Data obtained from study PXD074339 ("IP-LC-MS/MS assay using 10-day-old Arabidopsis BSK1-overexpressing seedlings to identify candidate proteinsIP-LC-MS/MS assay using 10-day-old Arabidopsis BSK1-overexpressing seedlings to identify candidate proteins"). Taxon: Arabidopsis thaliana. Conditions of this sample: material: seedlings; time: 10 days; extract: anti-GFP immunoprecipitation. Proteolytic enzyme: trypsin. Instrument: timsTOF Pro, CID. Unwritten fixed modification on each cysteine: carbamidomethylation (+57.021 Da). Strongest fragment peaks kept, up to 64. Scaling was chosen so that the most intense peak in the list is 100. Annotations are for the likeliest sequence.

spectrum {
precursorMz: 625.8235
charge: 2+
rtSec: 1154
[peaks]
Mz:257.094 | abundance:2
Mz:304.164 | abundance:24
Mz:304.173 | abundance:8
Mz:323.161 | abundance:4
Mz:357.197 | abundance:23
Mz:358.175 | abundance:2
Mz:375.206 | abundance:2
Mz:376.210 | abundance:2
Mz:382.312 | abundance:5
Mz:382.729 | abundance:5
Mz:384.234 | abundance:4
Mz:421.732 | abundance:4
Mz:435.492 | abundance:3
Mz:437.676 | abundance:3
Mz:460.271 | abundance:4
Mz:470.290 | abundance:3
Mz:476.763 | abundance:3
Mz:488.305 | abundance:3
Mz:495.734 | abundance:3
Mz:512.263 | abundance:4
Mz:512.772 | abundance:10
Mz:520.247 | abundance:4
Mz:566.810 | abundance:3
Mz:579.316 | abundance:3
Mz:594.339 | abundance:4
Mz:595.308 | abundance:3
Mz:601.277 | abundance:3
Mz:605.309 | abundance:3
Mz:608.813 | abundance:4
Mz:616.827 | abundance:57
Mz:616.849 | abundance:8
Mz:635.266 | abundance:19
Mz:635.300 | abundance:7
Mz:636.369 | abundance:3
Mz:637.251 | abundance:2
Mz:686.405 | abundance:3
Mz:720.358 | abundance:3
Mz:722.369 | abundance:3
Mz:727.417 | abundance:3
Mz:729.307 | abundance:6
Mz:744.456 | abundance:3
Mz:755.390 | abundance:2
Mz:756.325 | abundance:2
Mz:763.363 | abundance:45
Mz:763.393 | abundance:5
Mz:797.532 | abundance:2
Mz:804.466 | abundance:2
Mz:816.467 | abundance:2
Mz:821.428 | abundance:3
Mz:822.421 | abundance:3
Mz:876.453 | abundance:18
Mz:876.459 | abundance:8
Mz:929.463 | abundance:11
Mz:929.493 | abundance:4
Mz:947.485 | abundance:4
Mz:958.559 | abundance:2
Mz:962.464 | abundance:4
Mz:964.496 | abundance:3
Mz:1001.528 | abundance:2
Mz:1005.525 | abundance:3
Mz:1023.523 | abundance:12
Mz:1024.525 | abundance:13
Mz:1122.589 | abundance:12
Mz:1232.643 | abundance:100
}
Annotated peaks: 304.16: y2 +ER | 520.25: y4 +TD | 635.27: y5 +D | 763.36: y6 +K | 876.45: y7 +L | 1023.52: y8 +F | 512.26: y8++ | 1122.59: y9 +V | 375.21: b3 +QVF | 947.49: b8 | 357.20: b3-H2O | 358.18: b3-NH3 | 929.49: b8-H2O | 616.83: precursor-H2O++ | 1024.53: y8 M+1
Interpretation: QVFLKDTDER (confidence 0.99)
Mods: none; Formula: C54H87N15O19; Mass error: +1.7 ppm; Share of listed intensity explained: 46%; Observed mass: 1249.632 Da; Peptide ends: one end was not made by the enzyme